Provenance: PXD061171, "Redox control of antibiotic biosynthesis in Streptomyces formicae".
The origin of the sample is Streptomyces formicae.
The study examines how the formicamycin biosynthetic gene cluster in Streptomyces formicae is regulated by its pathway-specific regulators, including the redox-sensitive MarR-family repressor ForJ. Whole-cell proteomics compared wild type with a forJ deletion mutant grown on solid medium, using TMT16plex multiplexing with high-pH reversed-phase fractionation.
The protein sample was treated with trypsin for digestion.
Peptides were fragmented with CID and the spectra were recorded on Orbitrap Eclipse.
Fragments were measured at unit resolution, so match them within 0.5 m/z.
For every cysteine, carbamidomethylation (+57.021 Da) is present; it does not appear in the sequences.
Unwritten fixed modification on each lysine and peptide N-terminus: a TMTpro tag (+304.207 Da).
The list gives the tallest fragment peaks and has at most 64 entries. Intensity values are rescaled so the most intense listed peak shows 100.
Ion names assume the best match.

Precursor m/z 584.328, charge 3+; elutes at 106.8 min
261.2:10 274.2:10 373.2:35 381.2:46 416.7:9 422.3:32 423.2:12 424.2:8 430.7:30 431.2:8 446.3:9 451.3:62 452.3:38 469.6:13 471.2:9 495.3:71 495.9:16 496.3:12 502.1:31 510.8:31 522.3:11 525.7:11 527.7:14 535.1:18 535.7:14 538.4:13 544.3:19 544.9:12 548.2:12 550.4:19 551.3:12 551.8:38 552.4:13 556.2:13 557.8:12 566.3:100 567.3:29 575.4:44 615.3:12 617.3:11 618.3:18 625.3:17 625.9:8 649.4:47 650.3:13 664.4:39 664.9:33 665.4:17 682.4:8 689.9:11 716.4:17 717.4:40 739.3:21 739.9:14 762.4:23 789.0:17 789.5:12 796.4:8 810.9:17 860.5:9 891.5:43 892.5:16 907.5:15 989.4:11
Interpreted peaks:
274.2	y2 +VR
373.2	y3 +V
502.1	y4 +E
649.4	y5 +F
762.4	y6 +L
891.5	y7 +E
446.3	y7++
495.9	y8++ +V
544.3	y9++ +P
664.4	b3 +FPD
860.5	b5 +PV
431.2	b5++
989.4	b6 +E
495.3	b6++
551.8	b7++ +L
625.3	b8++ +F
689.9	b9++ +E
739.3	b10++ +V
789.0	b11++ +V
892.5	y7 isotope
Top candidate: FPDPVELFEVVR
Confidence: secure, 99%
Modified residues: only the fixed ones
Molecular formula: C77[13C]7H128N16[15N]2O22
Calculated monoisotopic mass: 1749.9626 Da
Matched intensity: 35%
Bond coverage: 9 of 11
Measured neutral mass: 1749.962 Da
Order taken from the database: F1-D3